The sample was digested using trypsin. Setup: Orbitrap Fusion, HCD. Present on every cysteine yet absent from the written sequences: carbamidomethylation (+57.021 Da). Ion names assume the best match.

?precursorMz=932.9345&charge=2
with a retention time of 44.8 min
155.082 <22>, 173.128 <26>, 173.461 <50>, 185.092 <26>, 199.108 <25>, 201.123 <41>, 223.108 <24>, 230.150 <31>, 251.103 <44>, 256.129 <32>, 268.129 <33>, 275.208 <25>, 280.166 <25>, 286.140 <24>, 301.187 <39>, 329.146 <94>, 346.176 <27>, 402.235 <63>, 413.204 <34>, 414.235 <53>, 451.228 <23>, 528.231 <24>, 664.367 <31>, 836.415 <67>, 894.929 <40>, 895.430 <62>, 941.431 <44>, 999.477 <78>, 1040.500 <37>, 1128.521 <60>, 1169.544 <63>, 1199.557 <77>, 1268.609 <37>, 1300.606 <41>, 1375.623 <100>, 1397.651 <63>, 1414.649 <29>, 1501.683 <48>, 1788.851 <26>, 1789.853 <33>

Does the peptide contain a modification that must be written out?
No reportable modification.

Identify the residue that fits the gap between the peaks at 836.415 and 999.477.
Spacing 163.062 -> tyrosine (Y), residue mass 163.063.

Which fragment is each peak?
301.187 y3 +GPK; 402.235 y4 +T; 664.367 y6 +YV; 836.415 y8 +GD; 999.477 y9 +Y; 1128.521 y10 +E; 1199.557 y11 +A; 1300.606 y12 +T; 1414.649 y13 +N; 1501.683 y14 +S; 251.103 b2 +YS; 346.176 b3-H2O; 223.108 a2; 256.129 int(TGP)

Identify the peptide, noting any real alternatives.
YSISNTAEYGDYVTGPK
Certainty: 0.99
Also possible: none close
Probable co-eluting peptide: GNPTVEVEVTTESGSFGR, 2+, precursor 933.45. Ions: 941.431 y9; 1040.500 y10; 1169.544 y11; 1268.609 y12; 1397.651 y13